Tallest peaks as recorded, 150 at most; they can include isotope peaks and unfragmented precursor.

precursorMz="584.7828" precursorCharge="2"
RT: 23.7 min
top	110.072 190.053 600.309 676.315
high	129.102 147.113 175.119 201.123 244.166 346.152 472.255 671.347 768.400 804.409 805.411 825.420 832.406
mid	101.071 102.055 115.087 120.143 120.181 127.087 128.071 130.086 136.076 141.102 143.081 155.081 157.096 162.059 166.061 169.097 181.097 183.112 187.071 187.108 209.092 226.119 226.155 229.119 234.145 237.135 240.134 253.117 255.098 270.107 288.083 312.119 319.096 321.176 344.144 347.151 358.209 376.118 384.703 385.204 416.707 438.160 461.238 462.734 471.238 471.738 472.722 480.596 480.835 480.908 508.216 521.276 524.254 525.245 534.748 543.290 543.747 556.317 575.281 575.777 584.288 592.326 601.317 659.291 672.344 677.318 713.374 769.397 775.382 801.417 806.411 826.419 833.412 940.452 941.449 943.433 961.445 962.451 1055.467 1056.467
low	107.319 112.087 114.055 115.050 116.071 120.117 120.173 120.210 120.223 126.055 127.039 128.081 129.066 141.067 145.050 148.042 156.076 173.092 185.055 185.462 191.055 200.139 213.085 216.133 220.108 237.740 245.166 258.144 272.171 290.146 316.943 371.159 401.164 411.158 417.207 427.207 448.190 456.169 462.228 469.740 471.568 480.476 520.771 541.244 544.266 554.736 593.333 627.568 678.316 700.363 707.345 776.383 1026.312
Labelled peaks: y1 +K at 147.11, y2 +P at 244.17, y3 +N at 358.21, y5 +GG at 472.26, y6 +A at 543.29, y7 +G at 600.31, y8 +A at 671.35, y9 +P at 768.40, y9++ at 384.70, y10 +G at 825.42, y11 +D at 940.45, y12 +D at 1055.47, b2 +LD at 229.12, b3 +D at 344.14, b4 +G at 401.16, y1-H2O at 129.10, y1-NH3 at 130.09, y2-H2O at 226.16, a2 at 201.12, precursor-H2O++ at 575.78, internal GPA at 226.12, internal DGP at 270.11, internal DDG at 288.08, y2 13C at 245.17, y9++ 13C at 385.20, y7 13C at 601.32, y8 13C at 672.34, y9 13C at 769.40, y10 13C at 826.42, y11 13C at 941.45, y12 13C at 1056.47
Putative peptide: LDDGPAGAGGNPK (99%)
Modified residues: none
Explained intensity: 32%
Taxon: Drosophila melanogaster

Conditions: Sample origin: Drosophila melanogaster. The protease here was trypsin. The measurements used Q Exactive as the mass spectrometer and HCD for fragmentation.